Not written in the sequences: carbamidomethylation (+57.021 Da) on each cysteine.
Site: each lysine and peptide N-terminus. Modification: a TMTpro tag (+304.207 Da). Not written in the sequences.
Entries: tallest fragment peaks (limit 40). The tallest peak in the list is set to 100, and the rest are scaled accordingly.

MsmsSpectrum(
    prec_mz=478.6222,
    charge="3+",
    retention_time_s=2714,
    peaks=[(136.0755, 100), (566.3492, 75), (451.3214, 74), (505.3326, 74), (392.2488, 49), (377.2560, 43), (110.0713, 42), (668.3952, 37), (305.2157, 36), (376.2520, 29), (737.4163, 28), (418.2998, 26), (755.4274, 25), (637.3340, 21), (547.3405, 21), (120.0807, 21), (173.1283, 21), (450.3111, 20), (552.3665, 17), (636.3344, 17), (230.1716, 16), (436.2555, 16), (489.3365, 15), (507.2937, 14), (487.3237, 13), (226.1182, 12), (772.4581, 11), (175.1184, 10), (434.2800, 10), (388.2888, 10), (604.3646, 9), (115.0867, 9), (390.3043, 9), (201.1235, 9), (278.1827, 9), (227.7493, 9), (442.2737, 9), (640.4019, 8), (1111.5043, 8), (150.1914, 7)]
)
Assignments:
451.3214  y1
566.3492  y2
392.2488  b1
505.3326  b2
668.3952  b3
755.4274  b4
487.3237  b2-H2O
737.4163  b4-H2O
640.4019  a3
173.1283  int. SL-CO
201.1235  int. SL
136.0755  imm(Y)
305.2157  cleaved tag
First choice: SIYSLDK
Assignment confidence: confident, 99%
PTMs: only the fixed ones
Chemical formula: C53[13C]14H110N10[15N]4O19
Calculated mass: 1432.8423 Da
Precursor error: +1.7 ppm
Explained intensity: 56%
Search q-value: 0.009
Organism: Homo sapiens
Neutral mass: 1432.845 Da

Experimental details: The sample is from Homo sapiens. Experimental condition: material: cells. Peptides were generated by digestion with trypsin. Fragmentation technique: HCD.